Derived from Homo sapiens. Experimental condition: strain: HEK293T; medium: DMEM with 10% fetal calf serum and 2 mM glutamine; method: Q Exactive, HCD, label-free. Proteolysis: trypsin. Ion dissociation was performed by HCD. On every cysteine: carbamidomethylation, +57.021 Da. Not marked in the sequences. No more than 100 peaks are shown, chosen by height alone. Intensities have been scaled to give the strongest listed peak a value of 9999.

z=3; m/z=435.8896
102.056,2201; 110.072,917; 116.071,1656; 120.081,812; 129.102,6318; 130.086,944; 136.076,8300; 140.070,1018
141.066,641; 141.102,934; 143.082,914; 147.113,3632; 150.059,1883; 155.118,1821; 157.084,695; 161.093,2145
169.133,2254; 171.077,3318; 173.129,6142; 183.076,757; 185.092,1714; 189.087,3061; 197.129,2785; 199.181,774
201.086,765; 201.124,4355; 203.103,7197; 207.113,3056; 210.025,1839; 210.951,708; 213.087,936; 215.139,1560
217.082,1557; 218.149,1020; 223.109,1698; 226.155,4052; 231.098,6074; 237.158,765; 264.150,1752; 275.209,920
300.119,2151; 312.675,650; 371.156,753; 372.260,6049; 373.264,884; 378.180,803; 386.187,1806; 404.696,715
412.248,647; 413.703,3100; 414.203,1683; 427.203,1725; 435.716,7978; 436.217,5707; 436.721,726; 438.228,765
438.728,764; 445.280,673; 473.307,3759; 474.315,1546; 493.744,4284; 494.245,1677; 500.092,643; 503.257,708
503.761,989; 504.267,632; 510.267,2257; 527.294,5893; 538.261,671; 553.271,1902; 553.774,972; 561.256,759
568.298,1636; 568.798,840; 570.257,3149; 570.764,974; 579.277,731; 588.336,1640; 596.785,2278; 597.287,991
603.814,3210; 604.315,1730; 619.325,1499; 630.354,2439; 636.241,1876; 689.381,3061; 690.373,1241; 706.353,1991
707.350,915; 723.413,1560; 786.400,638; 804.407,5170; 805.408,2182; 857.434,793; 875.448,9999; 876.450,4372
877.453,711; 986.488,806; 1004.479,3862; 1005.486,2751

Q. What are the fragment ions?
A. [(102.06, "immonium E"), (129.10, "y1-18"), (130.09, "y1-17"), (147.11, "y1"), (173.13, "a2"), (201.12, "b2"), (237.16, "y4(2+)"), (275.21, "y2"), (372.26, "y3"), (373.26, "y3 13C"), (438.23, "y8(2+)"), (438.73, "y8(2+) 13C"), (473.31, "y4"), (493.74, "y9-18(2+)"), (494.25, "y9-18(2+) 13C"), (553.27, "y10(2+)"), (553.77, "y10(2+) 13C"), (588.34, "y5"), (596.79, "y11(2+)"), (597.29, "y11(2+) 13C"), (689.38, "y6"), (786.40, "y7-18"), (804.41, "y7"), (805.41, "y7 13C"), (857.43, "y8-18"), (875.45, "y8"), (876.45, "y8 13C"), (877.45, "y8 13C2"), (986.49, "y9-18"), (1004.48, "y9"), (1005.49, "y9 13C")]

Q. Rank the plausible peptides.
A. LSTEADTDTPKK (0.99)

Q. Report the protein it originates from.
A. Histone-lysine N-methyltransferase SETD2 (SETD2, Q9BYW2), residues 1864 to 1875.